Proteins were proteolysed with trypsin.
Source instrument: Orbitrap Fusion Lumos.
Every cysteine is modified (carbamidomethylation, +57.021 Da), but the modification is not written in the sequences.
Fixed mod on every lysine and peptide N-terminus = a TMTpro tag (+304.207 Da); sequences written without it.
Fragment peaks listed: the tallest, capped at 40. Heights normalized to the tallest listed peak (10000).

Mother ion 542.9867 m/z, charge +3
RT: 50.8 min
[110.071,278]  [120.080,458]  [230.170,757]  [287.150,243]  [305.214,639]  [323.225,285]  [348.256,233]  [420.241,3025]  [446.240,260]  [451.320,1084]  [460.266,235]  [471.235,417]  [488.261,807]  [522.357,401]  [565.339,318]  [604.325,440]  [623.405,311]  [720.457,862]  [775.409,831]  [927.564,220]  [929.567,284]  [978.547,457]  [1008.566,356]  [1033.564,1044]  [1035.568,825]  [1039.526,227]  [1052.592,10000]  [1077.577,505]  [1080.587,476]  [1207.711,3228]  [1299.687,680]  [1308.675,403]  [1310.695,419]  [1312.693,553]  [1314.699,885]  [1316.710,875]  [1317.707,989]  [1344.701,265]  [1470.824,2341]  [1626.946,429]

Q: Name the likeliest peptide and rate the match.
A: DPSFRPTAK
Certainty: confident, 99%

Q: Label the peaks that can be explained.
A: 120.080 -> F immonium; 305.214 -> intact tag; 420.241 -> b1; 451.320 -> y1; 488.261 -> int. PSFR; 522.357 -> y2; 604.325 -> b3; 623.405 -> y3; 720.457 -> y4; 1207.711 -> y8; 1626.946 -> precursor

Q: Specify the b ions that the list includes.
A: b1 and b3.

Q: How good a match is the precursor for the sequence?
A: The computed m/z is 542.9868; the error is therefore -0.2 ppm.